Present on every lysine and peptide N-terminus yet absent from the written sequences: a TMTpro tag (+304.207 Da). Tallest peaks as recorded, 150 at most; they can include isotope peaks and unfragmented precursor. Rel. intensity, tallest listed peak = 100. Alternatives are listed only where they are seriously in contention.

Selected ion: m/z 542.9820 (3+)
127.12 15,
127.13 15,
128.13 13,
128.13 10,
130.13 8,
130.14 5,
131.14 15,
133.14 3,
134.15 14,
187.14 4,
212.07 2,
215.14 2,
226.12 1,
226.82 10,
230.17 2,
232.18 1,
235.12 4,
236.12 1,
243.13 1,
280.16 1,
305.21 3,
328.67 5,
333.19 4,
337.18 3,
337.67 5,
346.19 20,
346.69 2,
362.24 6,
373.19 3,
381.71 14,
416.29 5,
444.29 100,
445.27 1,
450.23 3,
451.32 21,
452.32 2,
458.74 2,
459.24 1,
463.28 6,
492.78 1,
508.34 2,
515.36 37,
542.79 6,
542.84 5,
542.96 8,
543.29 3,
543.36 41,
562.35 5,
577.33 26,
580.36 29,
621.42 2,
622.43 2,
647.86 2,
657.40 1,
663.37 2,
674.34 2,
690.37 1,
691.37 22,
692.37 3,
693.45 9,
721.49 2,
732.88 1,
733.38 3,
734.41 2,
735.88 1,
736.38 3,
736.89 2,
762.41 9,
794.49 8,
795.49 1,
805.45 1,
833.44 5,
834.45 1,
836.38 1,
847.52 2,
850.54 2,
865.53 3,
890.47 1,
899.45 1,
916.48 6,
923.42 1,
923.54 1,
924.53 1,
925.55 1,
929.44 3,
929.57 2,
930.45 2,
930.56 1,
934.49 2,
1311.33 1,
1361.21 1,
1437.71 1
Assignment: GTNNAATLEK (confidence 0.99)
Formula: C57[13C]14H121N15[15N]4O23 | Precursor error: +0.5 ppm | Explained intensity: 45% | Backbone bonds with an ion: 9 of 9 | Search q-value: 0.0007
Marked peaks: 580.36 = y(2) | 577.33 = b(3) | 691.37 = b(4) | 451.32 = y(1) | 127.13 = tag reporter | 127.12 = tag reporter | 131.14 = tag reporter | 134.15 = tag reporter | 128.13 = tag reporter | 128.13 = tag reporter | 693.45 = y(3) | 762.41 = b(5) | 130.13 = tag reporter | 794.49 = y(4) | 362.24 = b(1) | 463.28 = b(2) | 916.48 = b(7)-H2O | 562.35 = y(2)-H2O | 130.14 = tag reporter | 833.44 = b(6) | 865.53 = y(5) | 692.37 = b(4) 13C | 133.14 = tag reporter | 305.21 = tag ion | 674.34 = b(4)-NH3 | 734.41 = a(5) | 847.52 = y(5)-H2O | 452.32 = y(1) 13C | 934.49 = b(7) | 663.37 = a(4) | 445.27 = b(2)-H2O | 795.49 = y(4) 13C | 834.45 = b(6) 13C | 805.45 = a(6)

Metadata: Enzymatic digestion was performed using trypsin. Instrument used: Orbitrap Fusion Lumos.